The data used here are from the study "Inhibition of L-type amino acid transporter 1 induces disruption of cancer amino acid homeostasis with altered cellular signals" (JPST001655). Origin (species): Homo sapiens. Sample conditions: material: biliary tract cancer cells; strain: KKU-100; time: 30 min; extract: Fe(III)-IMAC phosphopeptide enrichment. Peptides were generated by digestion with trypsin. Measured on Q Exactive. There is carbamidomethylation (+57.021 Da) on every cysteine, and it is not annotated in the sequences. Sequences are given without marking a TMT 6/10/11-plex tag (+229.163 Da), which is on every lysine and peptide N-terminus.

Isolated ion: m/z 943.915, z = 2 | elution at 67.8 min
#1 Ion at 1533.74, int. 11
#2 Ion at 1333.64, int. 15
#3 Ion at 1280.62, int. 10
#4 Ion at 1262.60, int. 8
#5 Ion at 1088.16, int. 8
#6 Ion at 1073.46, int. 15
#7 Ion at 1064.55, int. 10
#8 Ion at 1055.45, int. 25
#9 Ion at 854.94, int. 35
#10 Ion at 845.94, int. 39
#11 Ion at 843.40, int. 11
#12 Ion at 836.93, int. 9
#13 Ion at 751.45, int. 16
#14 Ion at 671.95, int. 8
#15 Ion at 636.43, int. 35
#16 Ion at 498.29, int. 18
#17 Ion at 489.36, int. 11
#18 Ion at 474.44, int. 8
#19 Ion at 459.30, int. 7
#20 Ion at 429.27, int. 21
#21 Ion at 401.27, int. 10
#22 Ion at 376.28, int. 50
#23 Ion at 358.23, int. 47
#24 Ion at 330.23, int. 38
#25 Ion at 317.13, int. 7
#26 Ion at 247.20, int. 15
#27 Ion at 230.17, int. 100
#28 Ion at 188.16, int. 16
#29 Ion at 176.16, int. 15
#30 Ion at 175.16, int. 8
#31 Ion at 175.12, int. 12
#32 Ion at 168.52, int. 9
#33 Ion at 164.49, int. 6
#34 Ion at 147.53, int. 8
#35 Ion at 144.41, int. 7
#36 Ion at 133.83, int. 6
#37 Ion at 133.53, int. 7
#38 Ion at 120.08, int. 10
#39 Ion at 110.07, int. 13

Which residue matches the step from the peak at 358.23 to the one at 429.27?
Observed 71.04, residue mass 71.04, matched to alanine (A).

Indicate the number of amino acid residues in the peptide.
The peptide is 11 residues long.

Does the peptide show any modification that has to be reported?
Reportable modification: yes; phosphorylation on S3 and phosphorylation on S5.

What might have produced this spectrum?
QAS(+79.97)ES(+79.97)EDDFIK - very strong

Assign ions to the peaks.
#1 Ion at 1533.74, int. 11 ?
#2 Ion at 1333.64, int. 15 ?
#3 Ion at 1280.62, int. 10 ?
#4 Ion at 1262.60, int. 8 ?
#5 Ion at 1088.16, int. 8 ?
#6 Ion at 1073.46, int. 15 ?
#7 Ion at 1064.55, int. 10 y7-H3PO4+
#8 Ion at 1055.45, int. 25 ?
#9 Ion at 854.94, int. 35 ?
#10 Ion at 845.94, int. 39 ?
#11 Ion at 843.40, int. 11 ?
#12 Ion at 836.93, int. 9 ?
#13 Ion at 751.45, int. 16 y4+
#14 Ion at 671.95, int. 8 ?
#15 Ion at 636.43, int. 35 y3+
#16 Ion at 498.29, int. 18 b3-H3PO4+
#17 Ion at 489.36, int. 11 y2+
#18 Ion at 474.44, int. 8 ?
#19 Ion at 459.30, int. 7 ?
#20 Ion at 429.27, int. 21 b2+
#21 Ion at 401.27, int. 10 a2+
#22 Ion at 376.28, int. 50 y1+
#23 Ion at 358.23, int. 47 b1+
#24 Ion at 330.23, int. 38 a1+
#25 Ion at 317.13, int. 7 ?
#26 Ion at 247.20, int. 15 ?
#27 Ion at 230.17, int. 100 cleaved tag
#28 Ion at 188.16, int. 16 ?
#29 Ion at 176.16, int. 15 ?
#30 Ion at 175.16, int. 8 ?
#31 Ion at 175.12, int. 12 ?
#32 Ion at 168.52, int. 9 ?
#33 Ion at 164.49, int. 6 ?
#34 Ion at 147.53, int. 8 ?
#35 Ion at 144.41, int. 7 ?
#36 Ion at 133.83, int. 6 ?
#37 Ion at 133.53, int. 7 ?
#38 Ion at 120.08, int. 10 imm F
#39 Ion at 110.07, int. 13 ?

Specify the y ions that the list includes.
y1, y2, y3 and y4.

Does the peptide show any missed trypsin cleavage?
None were missed.

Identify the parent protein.
Ubinuclein-1 (UBN1, Q9NPG3), residues 171 to 181.

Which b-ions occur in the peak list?
b1 and b2.